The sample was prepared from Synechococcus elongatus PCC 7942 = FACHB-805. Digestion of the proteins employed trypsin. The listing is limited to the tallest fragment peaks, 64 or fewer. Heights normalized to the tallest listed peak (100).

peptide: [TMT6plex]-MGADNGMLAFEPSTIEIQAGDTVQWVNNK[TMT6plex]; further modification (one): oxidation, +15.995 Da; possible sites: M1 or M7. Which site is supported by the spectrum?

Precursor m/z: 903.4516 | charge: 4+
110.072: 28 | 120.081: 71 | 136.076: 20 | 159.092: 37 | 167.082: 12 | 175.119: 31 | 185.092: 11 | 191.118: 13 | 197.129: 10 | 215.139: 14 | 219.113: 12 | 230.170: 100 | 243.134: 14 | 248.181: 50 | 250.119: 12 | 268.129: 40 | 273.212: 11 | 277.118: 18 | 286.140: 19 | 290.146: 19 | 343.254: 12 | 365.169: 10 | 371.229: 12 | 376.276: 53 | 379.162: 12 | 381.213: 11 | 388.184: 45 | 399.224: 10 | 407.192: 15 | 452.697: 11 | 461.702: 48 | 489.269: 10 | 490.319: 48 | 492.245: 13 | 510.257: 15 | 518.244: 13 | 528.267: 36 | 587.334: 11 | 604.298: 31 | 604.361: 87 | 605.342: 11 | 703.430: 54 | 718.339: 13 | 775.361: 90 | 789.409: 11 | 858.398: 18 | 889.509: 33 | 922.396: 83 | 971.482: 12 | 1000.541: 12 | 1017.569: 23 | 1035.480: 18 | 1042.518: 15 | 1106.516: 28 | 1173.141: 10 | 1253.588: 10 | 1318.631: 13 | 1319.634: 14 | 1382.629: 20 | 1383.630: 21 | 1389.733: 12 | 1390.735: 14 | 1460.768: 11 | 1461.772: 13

A modification at M7 accounts for b4 at 604.298, b5 at 718.339 and b6 at 775.361, whereas one at M1 does not. M7 is the site: [TMT6plex]-MGADNGM[Oxidation]LAFEPSTIEIQAGDTVQWVNNK[TMT6plex].

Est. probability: 99%
Assignments: 376.276 = y1, 490.319 = y2, 604.361 = y3, 703.430 = y4, 889.509 = y5, 1017.569 = y6, 1389.733 = y10, 1460.768 = y11, 489.269 = b3, 604.298 = b4, 718.339 = b5, 775.361 = b6, 922.396 = b7, 1035.480 = b8, 1106.516 = b9, 1253.588 = b10, 1382.629 = b11, 587.334 = y3-NH3, 1000.541 = y6-NH3, 858.398 = b7-CH4SO, 971.482 = b8-CH4SO, 1042.518 = b9-CH4SO, 1318.631 = b11-CH4SO, 167.082 = internal-PS-H2O, 185.092 = internal-PS, 191.118 = internal-AF-CO, 197.129 = internal-TI-H2O, 215.139 = internal-TI, 219.113 = internal-AF, 243.134 = internal-IE, 268.129 = internal-PST-H2O, 277.118 = internal-FE, 286.140 = internal-PST, 399.224 = internal-PSTI, 528.267 = internal-PSTIE, 120.081 = immonium F, 159.092 = immonium W, 230.170 = intact tag, 1319.634 = b11-CH4SO M+1, 1383.630 = b11 M+1, 1390.735 = y10 M+1, 1461.772 = y11 M+1